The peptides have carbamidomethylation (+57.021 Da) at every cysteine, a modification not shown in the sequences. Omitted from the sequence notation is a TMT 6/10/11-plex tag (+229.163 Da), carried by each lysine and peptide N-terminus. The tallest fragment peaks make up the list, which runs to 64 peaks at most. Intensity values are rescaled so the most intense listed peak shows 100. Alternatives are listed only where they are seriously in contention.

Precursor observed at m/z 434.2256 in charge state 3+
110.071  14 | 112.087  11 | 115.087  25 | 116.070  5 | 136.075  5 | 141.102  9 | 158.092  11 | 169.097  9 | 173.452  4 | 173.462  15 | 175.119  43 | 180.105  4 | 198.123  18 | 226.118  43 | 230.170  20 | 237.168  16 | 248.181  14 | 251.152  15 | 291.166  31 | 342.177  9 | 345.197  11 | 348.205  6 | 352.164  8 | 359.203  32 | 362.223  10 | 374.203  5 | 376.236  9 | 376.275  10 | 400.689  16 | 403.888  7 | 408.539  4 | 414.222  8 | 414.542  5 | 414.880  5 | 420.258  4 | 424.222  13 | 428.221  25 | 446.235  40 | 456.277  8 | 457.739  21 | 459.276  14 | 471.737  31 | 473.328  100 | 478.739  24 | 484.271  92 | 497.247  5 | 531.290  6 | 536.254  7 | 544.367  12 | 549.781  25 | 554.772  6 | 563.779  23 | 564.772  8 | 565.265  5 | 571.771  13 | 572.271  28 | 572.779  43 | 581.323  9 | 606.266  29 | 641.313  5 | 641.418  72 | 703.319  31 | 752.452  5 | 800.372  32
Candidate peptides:
1. DRPPCSPSR, probability 0.99
Chemical formula: C50[13C]4H90N17[15N]O17S; Theoretical neutral mass: 1299.6557 Da; Error: -0.5 ppm; Explained intensity: 47%; Protein: Polypyrimidine tract-binding protein 3 (PTBP3, O95758); Location: 51-59; Measured neutral mass: 1299.655 Da; Stretches of unproven order: P7-S8
Marked peaks: 175.119 y1 | 359.203 y3 | 180.105 y3^2 | 446.235 y4 | 606.266 y5 | 703.319 y6 | 352.164 y6^2 | 800.372 y7 | 400.689 y7^2 | 478.739 y8^2 | 345.197 b1 | 251.152 b2^2 | 348.205 b4^2 | 428.221 b5^2 | 471.737 b6^2 | 563.779 b8^2 | 158.092 y1-NH3 | 342.177 y3-NH3 | 484.271 b2-NH3 | 581.323 b3-NH3 | 291.166 b3-NH3^2 | 554.772 b8-H2O^2 | 112.087 imm(R-NH3) | 230.170 whole tag

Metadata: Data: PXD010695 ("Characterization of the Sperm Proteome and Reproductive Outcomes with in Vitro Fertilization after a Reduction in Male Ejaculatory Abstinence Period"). The sample is from Homo sapiens. The sample: material: sperm from semen; clinical group: normal. Peptides were generated by digestion with trypsin. Tandem mass spectra were obtained on Orbitrap Fusion by means of HCD fragmentation.